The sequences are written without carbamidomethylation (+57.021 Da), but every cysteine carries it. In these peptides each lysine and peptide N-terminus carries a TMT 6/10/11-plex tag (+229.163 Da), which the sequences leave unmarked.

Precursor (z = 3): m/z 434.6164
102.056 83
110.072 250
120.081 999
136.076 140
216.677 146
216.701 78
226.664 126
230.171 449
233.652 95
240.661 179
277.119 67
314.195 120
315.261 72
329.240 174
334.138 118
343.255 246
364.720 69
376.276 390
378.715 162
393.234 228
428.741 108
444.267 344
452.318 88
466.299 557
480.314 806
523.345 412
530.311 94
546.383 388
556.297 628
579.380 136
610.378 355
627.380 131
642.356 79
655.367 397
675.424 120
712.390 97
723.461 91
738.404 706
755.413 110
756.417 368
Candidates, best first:
1. VHIISFK [very high, 99%]
PTMs: only the fixed ones
Molecular formula: C57[13C]8H106N12[15N]2O13
Error: +0.1 ppm
Backbone bonds with an ion: 6 of 6
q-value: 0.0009
Observed mass: 1300.827 Da
Stretches of unproven order: none
Marked peaks:
110.072  Imm-H
120.081  Imm-F
230.171  whole tag
233.652  b2++
329.240  b1
376.276  y1
466.299  b2
523.345  y2
579.380  b3
610.378  y3
723.461  y4

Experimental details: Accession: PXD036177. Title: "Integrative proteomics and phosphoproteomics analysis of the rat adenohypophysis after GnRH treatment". The sample was obtained from Rattus norvegicus. The protein sample was treated with trypsin for digestion. Peptides were fragmented with HCD and the spectra were recorded on Q Exactive HF.